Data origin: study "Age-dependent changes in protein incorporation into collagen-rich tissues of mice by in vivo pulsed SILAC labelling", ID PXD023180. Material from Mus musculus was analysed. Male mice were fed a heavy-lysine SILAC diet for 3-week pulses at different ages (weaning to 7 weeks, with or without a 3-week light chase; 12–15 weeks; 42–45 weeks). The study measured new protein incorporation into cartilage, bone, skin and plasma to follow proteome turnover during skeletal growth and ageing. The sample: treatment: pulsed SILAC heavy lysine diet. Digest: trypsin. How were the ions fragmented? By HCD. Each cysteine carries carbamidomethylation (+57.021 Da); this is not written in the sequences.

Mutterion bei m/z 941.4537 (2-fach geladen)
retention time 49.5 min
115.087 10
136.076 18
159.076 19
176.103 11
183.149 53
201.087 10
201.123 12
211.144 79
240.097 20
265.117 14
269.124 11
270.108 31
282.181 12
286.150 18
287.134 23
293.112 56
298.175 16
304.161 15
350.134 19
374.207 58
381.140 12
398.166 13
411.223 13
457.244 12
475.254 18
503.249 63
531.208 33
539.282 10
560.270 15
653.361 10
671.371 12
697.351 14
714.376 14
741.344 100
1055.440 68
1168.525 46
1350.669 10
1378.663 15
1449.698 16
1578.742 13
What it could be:
#1 AYTGREFDDLPLAEQR(+0.98) (prob. 0.40)
Measured neutral mass: 1880.893 Da
Labelled peaks:
136.076 imm(Y)
159.076 y(1)-NH3
176.103 y(1)
282.181 int(PLA)
286.150 y(2)-H2O
287.134 y(2)-NH3
304.161 y(2)
411.223 int(PLAE)
539.282 int(PLAEQ)
697.351 y(6)-NH3
714.376 y(6)
1055.440 b(9)
1168.525 b(10)
1350.669 a(12)
1378.663 b(12)
1449.698 b(13)
1578.742 b(14)